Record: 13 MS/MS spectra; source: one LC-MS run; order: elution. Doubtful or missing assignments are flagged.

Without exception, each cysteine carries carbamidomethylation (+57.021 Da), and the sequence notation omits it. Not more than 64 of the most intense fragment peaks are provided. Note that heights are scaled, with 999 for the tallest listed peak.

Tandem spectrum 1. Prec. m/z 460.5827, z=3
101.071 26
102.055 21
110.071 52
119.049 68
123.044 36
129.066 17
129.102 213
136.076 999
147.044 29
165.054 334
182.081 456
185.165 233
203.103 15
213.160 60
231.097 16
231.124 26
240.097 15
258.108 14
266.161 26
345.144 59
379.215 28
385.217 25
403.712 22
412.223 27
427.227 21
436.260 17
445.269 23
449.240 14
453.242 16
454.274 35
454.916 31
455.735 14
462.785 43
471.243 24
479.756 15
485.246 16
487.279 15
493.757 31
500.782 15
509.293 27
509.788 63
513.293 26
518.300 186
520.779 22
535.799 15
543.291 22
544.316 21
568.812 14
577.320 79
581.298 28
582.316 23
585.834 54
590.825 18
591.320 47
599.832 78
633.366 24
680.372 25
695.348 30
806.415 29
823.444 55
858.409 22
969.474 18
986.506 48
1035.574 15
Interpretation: LVKHKATEQYY
Estimated confidence: 0.80
Explained peaks: 136.076 -> Y immonium | 182.081 -> y1 | 185.165 -> a2 | 518.300 -> b9(2+) | 599.832 -> b10(2+) | 509.788 -> b9-NH3(2+) | 213.160 -> b2 | 345.144 -> y2 | 110.071 -> H immonium | 591.320 -> b10-NH3(2+) | 454.274 -> b8(2+) | 509.293 -> b9-H2O(2+) | 266.161 -> KH internal | 101.071 -> Q immonium | 445.269 -> b8-H2O(2+) | 102.055 -> E immonium | 590.825 -> b10-H2O(2+) | 231.097 -> TE internal | 240.097 -> EQ-H2O internal | 203.103 -> TE-CO internal | 258.108 -> EQ internal

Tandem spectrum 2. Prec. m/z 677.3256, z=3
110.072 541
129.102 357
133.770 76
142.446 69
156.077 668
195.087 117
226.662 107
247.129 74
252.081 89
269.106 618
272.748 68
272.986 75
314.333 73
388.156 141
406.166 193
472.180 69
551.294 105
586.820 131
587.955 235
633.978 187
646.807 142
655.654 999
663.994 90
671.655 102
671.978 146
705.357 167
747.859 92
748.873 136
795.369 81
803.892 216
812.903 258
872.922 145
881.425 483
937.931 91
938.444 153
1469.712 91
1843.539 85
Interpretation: MHHGASPNTTNVRGETALH
Estimated confidence: 0.90
Modifications: none
Calculated mass: 2028.9548 Da
Source protein: Ankyrin-3 (ANK3, Q12955)
Residues: 453-471
Explained peaks: 156.077 -> y1 | 269.106 -> b2 | 110.072 -> H immonium | 881.425 -> b17(2+) | 812.903 -> y16(2+) | 587.955 -> y17(3+) | 803.892 -> y16-H2O(2+) | 406.166 -> b3 | 705.357 -> y13(2+) | 872.922 -> y17-NH3(2+) | 388.156 -> b3-H2O | 748.873 -> y14(2+) | 195.087 -> HG internal | 671.655 -> precursor-NH3(3+) | 795.369 -> b15(2+)

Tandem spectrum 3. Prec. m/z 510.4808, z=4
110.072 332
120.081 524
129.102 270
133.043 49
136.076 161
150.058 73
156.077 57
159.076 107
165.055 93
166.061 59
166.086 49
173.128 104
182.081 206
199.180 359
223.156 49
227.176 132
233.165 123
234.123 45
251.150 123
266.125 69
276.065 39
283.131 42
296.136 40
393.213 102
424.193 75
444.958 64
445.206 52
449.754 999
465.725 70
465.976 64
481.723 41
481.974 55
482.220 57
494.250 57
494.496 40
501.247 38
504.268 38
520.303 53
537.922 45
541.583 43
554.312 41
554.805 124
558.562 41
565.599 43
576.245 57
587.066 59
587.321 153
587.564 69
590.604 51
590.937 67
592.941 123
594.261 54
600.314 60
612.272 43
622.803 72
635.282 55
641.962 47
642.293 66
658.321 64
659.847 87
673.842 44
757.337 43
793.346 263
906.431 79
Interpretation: DSKNMM(+15.99)AACDPRHGRYL selected as M+1
Estimated confidence: 0.80
Competing matches: DSKNM(+15.99)MAACDPRHGRYL selected as M+1 0.05
Same sequence; the site is what is uncertain.
Explained peaks (best match): 449.754 -> y7(2+) | 110.072 -> H immonium | 136.076 -> Y immonium | 622.803 -> y10(2+) | 658.321 -> y11(2+) | 576.245 -> b5 | 445.206 -> b4 | 166.086 -> b3(2+) | 133.043 -> C(cam) immonium

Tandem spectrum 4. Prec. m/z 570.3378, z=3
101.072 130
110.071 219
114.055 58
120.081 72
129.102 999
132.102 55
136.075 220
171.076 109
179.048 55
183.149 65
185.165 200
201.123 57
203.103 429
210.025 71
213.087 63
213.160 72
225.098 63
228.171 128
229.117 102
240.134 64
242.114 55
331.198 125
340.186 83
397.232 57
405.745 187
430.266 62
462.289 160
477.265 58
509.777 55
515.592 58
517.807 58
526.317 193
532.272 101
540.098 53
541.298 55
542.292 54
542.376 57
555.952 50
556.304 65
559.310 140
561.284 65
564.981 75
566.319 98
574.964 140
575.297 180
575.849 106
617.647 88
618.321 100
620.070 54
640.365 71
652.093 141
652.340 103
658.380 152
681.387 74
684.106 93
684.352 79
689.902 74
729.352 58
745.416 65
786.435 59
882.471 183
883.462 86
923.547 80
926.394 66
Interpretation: KKKVNPDLQVEVKPS
Estimated confidence: 0.99
Modifications: none
Calculated mass: 1707.9883 Da
Source protein: Zinc finger RNA-binding protein (ZFR, Q96KR1)
Residues: 611-625
Explained peaks: 129.102 -> b2(2+) | 203.103 -> y2 | 526.317 -> b9(2+) | 405.745 -> b7(2+) | 462.289 -> b8(2+) | 658.380 -> y6 | 559.310 -> y5 | 101.072 -> Q immonium | 228.171 -> KV internal | 331.198 -> y3 | 575.849 -> b10(2+) | 229.117 -> DL internal | 681.387 -> b12-NH3(2+) | 689.902 -> b12(2+) | 556.304 -> y10(2+) | 213.087 -> PD internal | 430.266 -> y4 | 786.435 -> y7 | 517.807 -> b9-NH3(2+) | 397.232 -> b7-NH3(2+) | 201.123 -> DL-CO internal | 541.298 -> y5-H2O

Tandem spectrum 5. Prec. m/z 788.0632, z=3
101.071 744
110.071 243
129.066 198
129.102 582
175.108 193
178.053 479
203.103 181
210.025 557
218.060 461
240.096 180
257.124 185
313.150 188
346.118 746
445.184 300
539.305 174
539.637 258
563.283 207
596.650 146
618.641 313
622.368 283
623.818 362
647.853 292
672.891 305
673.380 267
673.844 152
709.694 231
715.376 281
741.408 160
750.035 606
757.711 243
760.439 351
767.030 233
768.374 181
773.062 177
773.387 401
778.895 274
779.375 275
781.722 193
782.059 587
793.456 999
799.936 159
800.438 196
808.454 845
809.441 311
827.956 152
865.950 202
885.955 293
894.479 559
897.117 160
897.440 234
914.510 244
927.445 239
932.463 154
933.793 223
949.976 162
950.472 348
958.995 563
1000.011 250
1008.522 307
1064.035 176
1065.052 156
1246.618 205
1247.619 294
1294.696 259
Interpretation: GCQVEGDAAETPPRPRTPGRPL selected as M+1
Estimated confidence: 0.90
Modifications: only the fixed ones
Calculated mass: 2360.1655 Da
Source protein: Dual specificity mitogen-activated protein kinase kinase 1 (MAP2K1, Q02750)
Residues: 276-297
Explained peaks: 808.454 -> y15(2+) | 346.118 -> b3 | 101.071 -> Q immonium | 782.059 -> precursor-NH3(3+) | 958.995 -> y18(2+) | 894.479 -> y17(2+) | 218.060 -> b2 | 950.472 -> y18-NH3(2+) | 1008.522 -> y19(2+) | 672.891 -> y12(2+) | 445.184 -> b4 | 885.955 -> y17-NH3(2+) | 622.368 -> y11(2+) | 715.376 -> y20(3+) | 1000.011 -> y19-NH3(2+) | 865.950 -> y16(2+) | 800.438 -> y15-NH3(2+) isotope | 781.722 -> precursor-H2O(3+) | 1064.035 -> y20-NH3(2+) | 949.976 -> y18-H2O(2+) | 799.936 -> y15-NH3(2+)

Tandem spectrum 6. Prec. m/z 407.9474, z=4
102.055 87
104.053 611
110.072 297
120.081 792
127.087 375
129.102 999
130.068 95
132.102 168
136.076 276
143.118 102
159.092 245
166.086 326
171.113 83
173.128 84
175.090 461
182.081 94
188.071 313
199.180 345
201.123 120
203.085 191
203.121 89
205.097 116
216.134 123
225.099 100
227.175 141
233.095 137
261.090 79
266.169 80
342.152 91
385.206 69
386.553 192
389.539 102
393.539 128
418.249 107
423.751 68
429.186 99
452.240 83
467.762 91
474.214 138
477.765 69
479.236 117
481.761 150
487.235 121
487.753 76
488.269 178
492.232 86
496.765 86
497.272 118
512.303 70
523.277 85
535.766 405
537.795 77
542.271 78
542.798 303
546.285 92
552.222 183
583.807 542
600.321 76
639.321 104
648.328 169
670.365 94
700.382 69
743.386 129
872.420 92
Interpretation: MAMEPDRKAAVSHW
Estimated confidence: 0.99
Modifications: none
Calculated mass: 1627.7599 Da
Source protein: Catenin beta-1 (CTNNB1, P35222)
Residues: 12-25
Explained peaks: 104.053 -> M immonium | 583.807 -> y10(2+) | 175.090 -> a2 | 110.072 -> H immonium | 159.092 -> W immonium | 203.085 -> b2 | 648.328 -> y11(2+) | 205.097 -> y1 | 639.321 -> y11-H2O(2+) | 389.539 -> y10(3+) | 429.186 -> y3 | 342.152 -> y2 | 102.055 -> E immonium | 477.765 -> y8(2+)

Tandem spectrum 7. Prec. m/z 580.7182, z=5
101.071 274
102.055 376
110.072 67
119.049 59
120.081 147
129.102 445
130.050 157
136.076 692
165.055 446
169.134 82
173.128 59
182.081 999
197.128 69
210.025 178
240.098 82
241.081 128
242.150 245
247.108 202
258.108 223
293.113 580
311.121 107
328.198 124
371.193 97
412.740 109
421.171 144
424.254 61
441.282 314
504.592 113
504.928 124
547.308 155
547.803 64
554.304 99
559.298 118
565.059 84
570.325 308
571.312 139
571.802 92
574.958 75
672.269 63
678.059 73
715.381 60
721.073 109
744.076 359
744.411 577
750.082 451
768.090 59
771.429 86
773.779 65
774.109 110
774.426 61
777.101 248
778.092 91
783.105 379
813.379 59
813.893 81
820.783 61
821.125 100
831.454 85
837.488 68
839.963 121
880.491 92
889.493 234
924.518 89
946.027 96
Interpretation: KAQLEPVASPAKKPKVQSGSESVIQEY selected as M+1
Estimated confidence: 0.90
Modifications: none
Calculated mass: 2897.5498 Da
Source protein: Plectin (PLEC, Q15149)
Residues: 1427-1453
Explained peaks: 182.081 -> y1 | 136.076 -> Y immonium | 293.113 -> y2-H2O | 750.082 -> b22(3+) | 783.105 -> b23(3+) | 102.055 -> E immonium | 441.282 -> b4 | 570.325 -> b5 | 101.071 -> Q immonium | 421.171 -> y3-H2O | 328.198 -> b3 | 721.073 -> b21(3+) | 311.121 -> y2 | 371.193 -> QLE internal | 924.518 -> b9 | 678.059 -> b20(3+) | 837.488 -> b8 | 424.254 -> b4-NH3

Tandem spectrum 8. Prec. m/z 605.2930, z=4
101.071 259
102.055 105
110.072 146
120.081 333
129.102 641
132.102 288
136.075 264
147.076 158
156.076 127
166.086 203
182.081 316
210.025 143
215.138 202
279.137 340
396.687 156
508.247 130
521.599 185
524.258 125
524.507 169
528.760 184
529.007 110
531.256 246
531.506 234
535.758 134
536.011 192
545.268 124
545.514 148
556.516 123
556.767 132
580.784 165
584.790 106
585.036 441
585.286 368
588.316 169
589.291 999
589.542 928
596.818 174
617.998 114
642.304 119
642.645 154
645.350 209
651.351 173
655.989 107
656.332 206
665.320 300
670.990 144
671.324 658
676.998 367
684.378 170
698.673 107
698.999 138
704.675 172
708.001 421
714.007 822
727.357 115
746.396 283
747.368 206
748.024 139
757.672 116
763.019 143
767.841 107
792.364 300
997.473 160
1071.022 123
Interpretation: SSSKRMN(+0.98)TGEKTTMRDLSQM(+15.99)L
Estimated confidence: 0.60
Competing matches: SSSKRMN(+0.98)TGEKTTM(+15.99)RDLSQML 0.10
Same sequence; the site is what is uncertain.
Explained peaks (best match): 589.291 -> precursor-CH4SO(4+) | 589.542 -> precursor-CH4SO(4+) isotope | 714.007 -> b19(3+) | 671.324 -> b18(3+) | 279.137 -> y2 | 792.364 -> b7 | 132.102 -> y1 | 101.071 -> Q immonium | 215.138 -> y2-CH4SO | 997.473 -> b18-H2O(2+) | 147.076 -> a2 | 396.687 -> b7(2+) | 763.019 -> b20(3+) | 642.304 -> b17(3+) | 102.055 -> E immonium

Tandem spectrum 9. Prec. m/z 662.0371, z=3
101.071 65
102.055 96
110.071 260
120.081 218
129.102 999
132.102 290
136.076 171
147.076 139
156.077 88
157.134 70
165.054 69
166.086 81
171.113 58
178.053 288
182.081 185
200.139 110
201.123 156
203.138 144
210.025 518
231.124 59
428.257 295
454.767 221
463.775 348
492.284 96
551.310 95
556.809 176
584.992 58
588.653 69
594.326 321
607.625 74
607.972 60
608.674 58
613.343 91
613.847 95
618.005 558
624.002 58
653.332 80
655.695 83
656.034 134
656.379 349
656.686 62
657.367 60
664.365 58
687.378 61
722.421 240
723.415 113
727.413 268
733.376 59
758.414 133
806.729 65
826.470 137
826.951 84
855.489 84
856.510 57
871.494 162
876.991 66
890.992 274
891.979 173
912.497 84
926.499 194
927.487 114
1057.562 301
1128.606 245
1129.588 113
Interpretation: KRELEAKAGELARAQEAL selected as M+1
Estimated confidence: 0.99
Modifications: none
Calculated mass: 1982.0909 Da
Source protein: Huntingtin-interacting protein 1-related protein (HIP1R, O75146)
Residues: 518-535
Explained peaks: 656.379 -> b5 | 463.775 -> b8(2+) | 1057.562 -> y10 | 428.257 -> b7(2+) | 132.102 -> y1 | 890.992 -> b16(2+) | 727.413 -> b6 | 1128.606 -> y11 | 454.767 -> b8-H2O(2+) | 926.499 -> b17(2+) | 556.809 -> b10(2+) | 871.494 -> y8 | 203.138 -> y2 | 826.470 -> b15(2+) | 656.034 -> precursor-NH3(3+) | 758.414 -> y7 | 102.055 -> E immonium | 492.284 -> b9(2+) | 613.847 -> b11(2+) isotope | 613.343 -> b11(2+) | 855.489 -> b7 | 655.695 -> precursor-H2O(3+) | 101.071 -> Q immonium | 687.378 -> y6 | 664.365 -> y13(2+)

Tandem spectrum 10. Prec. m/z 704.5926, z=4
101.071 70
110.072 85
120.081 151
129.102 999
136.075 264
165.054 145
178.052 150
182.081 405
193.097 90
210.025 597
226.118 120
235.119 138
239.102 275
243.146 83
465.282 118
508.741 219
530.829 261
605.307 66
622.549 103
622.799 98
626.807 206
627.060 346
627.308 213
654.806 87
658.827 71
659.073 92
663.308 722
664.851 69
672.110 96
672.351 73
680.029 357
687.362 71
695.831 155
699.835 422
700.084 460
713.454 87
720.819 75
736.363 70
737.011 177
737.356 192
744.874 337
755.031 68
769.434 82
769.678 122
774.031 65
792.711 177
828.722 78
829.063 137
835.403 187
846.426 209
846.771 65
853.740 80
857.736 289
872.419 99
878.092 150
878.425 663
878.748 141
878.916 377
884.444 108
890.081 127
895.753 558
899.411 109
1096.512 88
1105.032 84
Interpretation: KNSFQPISSLRDDERRESATADAGY selected as M+2
Estimated confidence: 0.90
Modifications: none
Calculated mass: 2812.3376 Da
Source protein: RNA-binding protein 10 (RBM10, P98175)
Residues: 670-694
Explained peaks: 663.308 -> y12(2+) | 878.425 -> b24(3+) isotope | 895.753 -> y24(3+) | 700.084 -> precursor-NH3(4+) isotope | 699.835 -> precursor-NH3(4+) | 182.081 -> y1 | 744.874 -> b13(2+) | 857.736 -> y23(3+) | 239.102 -> y2 | 136.075 -> Y immonium | 835.403 -> b22(3+) | 737.011 -> y20(3+) | 120.081 -> F immonium | 878.092 -> b24(3+) | 829.063 -> y22(3+) isotope | 226.118 -> b2-NH3 | 1096.512 -> y20-NH3(2+) | 1105.032 -> y20(2+) | 243.146 -> b2 | 828.722 -> y22(3+) | 720.819 -> y13(2+) | 687.362 -> b12(2+) | 101.071 -> Q immonium | 736.363 -> b13-NH3(2+) | 605.307 -> b5

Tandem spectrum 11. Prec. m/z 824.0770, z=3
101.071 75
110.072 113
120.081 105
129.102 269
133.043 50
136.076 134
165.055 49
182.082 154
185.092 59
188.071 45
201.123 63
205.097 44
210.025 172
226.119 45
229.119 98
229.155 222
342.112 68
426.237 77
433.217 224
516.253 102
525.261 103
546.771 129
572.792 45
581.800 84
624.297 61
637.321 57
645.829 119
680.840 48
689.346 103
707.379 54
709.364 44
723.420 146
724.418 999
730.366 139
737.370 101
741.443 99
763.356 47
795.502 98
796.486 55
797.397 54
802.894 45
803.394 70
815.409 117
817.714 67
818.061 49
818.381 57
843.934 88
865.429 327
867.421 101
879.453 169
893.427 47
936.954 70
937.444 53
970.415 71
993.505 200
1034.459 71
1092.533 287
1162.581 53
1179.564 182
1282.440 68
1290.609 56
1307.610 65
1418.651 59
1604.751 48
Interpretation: HRNESLQPSLQSPQTELRSDF selected as M+1
Estimated confidence: 0.90
Modifications: none
Calculated mass: 2468.2044 Da
Source protein: Kelch-like protein 22 (KLHL22, Q53GT1)
Residues: 277-297
Explained peaks: 865.429 -> b7 | 1092.533 -> y9 | 433.217 -> b7(2+) | 1179.564 -> y10 | 546.771 -> y9(2+) | 645.829 -> b11(2+) | 110.072 -> H immonium | 120.081 -> F immonium | 689.346 -> b12(2+) | 525.261 -> b9(2+) | 516.253 -> b9-H2O(2+) | 867.421 -> y7 | 737.370 -> b6 | 581.800 -> b10(2+) | 426.237 -> SLQP internal | 101.071 -> Q immonium | 803.394 -> y14(2+) isotope | 1307.610 -> y11 | 637.321 -> y5 | 1290.609 -> y11-NH3 | 1162.581 -> b10 | 818.061 -> precursor-NH3(3+) | 680.840 -> b12-NH3(2+) | 572.792 -> b10-H2O(2+) | 802.894 -> y14(2+)

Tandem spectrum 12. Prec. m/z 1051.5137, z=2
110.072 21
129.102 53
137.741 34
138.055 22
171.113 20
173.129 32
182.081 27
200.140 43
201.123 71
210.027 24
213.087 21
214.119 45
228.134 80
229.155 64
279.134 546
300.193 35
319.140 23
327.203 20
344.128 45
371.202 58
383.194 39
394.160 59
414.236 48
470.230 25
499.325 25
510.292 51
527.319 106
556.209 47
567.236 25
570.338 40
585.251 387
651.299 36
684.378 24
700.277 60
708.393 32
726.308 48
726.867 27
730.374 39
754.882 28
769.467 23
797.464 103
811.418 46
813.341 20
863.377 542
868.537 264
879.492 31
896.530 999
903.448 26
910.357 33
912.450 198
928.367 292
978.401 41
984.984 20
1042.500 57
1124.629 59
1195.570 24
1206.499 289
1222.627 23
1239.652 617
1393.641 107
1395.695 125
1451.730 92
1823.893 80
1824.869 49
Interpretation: VRDAKNLVPMDPN(+0.98)GLSDPY
Estimated confidence: 0.98
Modifications: deamidation on N13
Calculated mass: 2101.0150 Da
Source protein: Protein kinase C beta type (PRKCB, P05771)
Residues: 177-195
Explained peaks: 896.530 -> b8 | 1239.652 -> b11 | 279.134 -> y2 | 863.377 -> y8 | 585.251 -> PN(+0.98)GLSD internal | 1206.499 -> y11 | 868.537 -> a8 | 912.450 -> b17(2+) | 797.464 -> b7 | 1451.730 -> b13 | 1823.893 -> b17 | 228.134 -> NL internal | 201.123 -> LS internal | 394.160 -> y3 | 1124.629 -> b10 | 371.202 -> b3 | 1042.500 -> precursor-H2O(2+) | 556.209 -> PMDPN(+0.98) internal | 811.418 -> b15(2+) | 344.128 -> PMD internal | 200.140 -> AK internal | 978.401 -> y9 | 570.338 -> b5 | 383.194 -> PN(+0.98)GL internal | 651.299 -> y6 | 173.129 -> LS-CO internal | 754.882 -> b14(2+) | 182.081 -> y1 | 903.448 -> b17-H2O(2+) | 684.378 -> b6 | 769.467 -> a7 | 1222.627 -> b11-NH3 | 213.087 -> DP internal | 171.113 -> GL internal | 327.203 -> NLV internal

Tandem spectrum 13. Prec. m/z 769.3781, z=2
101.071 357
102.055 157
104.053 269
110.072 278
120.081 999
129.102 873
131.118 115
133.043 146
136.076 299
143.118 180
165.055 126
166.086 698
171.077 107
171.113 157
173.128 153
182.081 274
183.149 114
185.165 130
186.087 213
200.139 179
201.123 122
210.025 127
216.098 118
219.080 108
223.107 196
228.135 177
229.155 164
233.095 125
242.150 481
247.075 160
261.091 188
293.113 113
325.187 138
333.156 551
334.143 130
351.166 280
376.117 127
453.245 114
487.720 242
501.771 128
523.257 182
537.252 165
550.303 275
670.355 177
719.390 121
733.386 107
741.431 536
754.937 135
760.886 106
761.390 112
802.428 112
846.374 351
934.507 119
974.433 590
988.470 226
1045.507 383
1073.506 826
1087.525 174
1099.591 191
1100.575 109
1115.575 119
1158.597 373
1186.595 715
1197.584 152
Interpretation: MESLRNDQVLQGF selected as M+1
Estimated confidence: 0.99
Modifications: none
Calculated mass: 1535.7402 Da
Source protein: E3 ubiquitin-protein ligase UBR3 (UBR3, Q6ZT12)
Residues: 1339-1351
Explained peaks: 120.081 -> F immonium | 1073.506 -> b9 | 1186.595 -> b10 | 166.086 -> y1 | 974.433 -> b8 | 333.156 -> y3-H2O | 1045.507 -> a9 | 1158.597 -> a10 | 101.071 -> Q immonium | 846.374 -> b7 | 351.166 -> y3 | 104.053 -> M immonium | 487.720 -> b8(2+) | 223.107 -> y2 | 261.091 -> b2 | 537.252 -> b9(2+) | 102.055 -> E immonium | 334.143 -> y3-NH3 | 233.095 -> a2

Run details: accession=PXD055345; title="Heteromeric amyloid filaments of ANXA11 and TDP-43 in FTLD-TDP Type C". The biological material was derived from Homo sapiens. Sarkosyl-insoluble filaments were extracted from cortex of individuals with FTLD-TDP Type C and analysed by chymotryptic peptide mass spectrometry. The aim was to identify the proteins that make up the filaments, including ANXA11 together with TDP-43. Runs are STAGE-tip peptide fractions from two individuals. Recorded for this sample: material: prefrontal cortex, sarkosyl-insoluble filament extract; clinical group: FTLD-TDP type C; extract: sarkosyl-insoluble, chymotrypsin digest; fraction: 3. Digestion was done with chymotrypsin. Data were collected with HCD fragmentation on Q Exactive Plus.